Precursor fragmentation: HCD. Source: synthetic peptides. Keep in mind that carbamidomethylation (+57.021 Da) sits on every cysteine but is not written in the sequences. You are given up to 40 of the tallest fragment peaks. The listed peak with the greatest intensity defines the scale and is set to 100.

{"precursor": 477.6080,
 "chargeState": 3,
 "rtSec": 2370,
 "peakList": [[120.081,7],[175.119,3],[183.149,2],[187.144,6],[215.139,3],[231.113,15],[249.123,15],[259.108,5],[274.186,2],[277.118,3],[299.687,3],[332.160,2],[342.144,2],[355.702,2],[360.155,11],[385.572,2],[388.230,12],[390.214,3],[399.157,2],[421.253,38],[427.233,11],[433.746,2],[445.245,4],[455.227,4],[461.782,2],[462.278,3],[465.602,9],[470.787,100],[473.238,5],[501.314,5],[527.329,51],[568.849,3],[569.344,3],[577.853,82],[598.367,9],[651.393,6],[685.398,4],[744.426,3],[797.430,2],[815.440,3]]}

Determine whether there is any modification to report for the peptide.
No modification to report.

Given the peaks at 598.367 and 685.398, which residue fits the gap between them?
The gap is 87.031, which matches serine (S), residue mass 87.032.

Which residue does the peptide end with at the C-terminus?
R = arginine.

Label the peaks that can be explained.
* 175.119 = y1+ +R
* 274.186 = y2+ +V
* 388.230 = y3+ +N
* 501.314 = y4+ +L
* 598.367 = y5+ +P
* 299.687 = y5++
* 685.398 = y6+ +S
* 421.253 = y7++ +R
* 470.787 = y8++ +V
* 527.329 = y9++ +L
* 577.853 = y10++ +T
* 385.572 = y10+++
* 651.393 = y11++ +F
* 277.118 = b2+ +EF
* 461.782 = y8-H2O++
* 462.278 = y8-NH3++
* 568.849 = y10-H2O++
* 569.344 = y10-NH3++
* 259.108 = b2-H2O+
* 360.155 = b3-H2O+
* 473.238 = b4-H2O+
* 815.440 = b7-H2O+
* 249.123 = a2+
* 187.144 = int. TL-CO
* 215.139 = int. TL
* 120.081 = immonium F

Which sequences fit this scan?
EFTLVRSPLNVR (prob. 0.99)